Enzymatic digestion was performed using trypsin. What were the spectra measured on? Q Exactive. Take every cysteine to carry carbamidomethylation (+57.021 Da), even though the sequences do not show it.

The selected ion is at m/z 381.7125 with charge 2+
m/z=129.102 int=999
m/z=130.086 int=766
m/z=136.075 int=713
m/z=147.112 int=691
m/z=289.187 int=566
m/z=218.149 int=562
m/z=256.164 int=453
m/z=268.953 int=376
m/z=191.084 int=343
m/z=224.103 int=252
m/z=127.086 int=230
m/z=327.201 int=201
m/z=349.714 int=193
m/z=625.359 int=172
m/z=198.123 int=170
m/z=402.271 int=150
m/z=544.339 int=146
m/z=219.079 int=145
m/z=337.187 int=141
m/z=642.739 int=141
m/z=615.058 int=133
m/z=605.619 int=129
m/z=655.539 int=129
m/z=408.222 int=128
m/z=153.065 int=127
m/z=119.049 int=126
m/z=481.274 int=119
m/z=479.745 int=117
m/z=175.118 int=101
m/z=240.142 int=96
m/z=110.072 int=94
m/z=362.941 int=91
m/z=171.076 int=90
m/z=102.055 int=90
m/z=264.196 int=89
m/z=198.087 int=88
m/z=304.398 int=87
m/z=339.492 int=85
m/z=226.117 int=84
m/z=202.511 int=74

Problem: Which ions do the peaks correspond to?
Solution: 129.102 is y1-H2O, 130.086 is y1-NH3, 147.112 is y1, 289.187 is y3, 218.149 is y2, 256.164 is int AAL, 191.084 is a2, 327.201 is int AAAL, 349.714 is precursor-CH4SO++, 402.271 is y4, 544.339 is y6, 219.079 is b2, 481.274 is b6-CH4SO, 226.117 is b3-CH4SO

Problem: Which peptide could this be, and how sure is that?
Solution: M(+15.99)AAALAAK, 98%